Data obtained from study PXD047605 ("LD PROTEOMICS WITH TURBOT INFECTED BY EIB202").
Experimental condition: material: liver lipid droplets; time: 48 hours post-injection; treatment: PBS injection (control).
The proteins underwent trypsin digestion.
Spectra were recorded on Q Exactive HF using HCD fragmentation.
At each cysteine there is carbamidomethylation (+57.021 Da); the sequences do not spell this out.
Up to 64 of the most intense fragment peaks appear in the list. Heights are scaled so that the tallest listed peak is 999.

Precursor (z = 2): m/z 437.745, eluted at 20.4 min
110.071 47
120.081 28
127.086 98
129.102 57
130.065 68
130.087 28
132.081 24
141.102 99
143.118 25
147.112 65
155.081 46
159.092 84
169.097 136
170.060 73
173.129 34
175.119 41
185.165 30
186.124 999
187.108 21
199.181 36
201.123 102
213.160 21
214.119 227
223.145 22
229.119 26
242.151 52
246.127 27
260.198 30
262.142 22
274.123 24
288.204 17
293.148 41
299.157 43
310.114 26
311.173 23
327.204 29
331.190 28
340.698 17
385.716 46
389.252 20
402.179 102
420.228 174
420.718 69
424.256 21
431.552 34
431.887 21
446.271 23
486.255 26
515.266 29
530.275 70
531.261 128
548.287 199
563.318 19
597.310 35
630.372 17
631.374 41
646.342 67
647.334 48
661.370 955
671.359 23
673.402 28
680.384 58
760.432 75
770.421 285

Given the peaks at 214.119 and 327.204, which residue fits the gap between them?
The peaks are 113.085 apart, matching leucine or isoleucine (L/I) with residue mass 113.084.

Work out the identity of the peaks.
a2 (186.12), y5 (661.37), b2 (214.12), y4 (548.29), y3 (420.23), y4-NH3 (531.26), LQC internal (402.18), y6 (760.43), y4-H2O (530.28), y1 (147.11), y1-H2O (129.10), LQ internal (242.15), VL-CO internal (185.17), y2 (260.20), b3 (327.20), LQCL internal (515.27), y5^2 (331.19), y1-NH3 (130.09), CL-CO internal (246.13), CL internal (274.12), VL internal (213.16)

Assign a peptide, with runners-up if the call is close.
NVLQCLK
Assignment confidence: very high, 99%

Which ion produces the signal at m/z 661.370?
m/z 661.370 = y5; the last 5 residues (LQCLK), charge 1+.

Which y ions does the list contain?
y1, y2, y3, y4, y5 and y6.

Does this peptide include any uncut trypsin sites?
No missed sites.

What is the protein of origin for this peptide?
Golgi apparatus protein 1 (F2P81_006388, A0A6A4T9A4), residues 1962 to 1968 (shared; other genes: 5).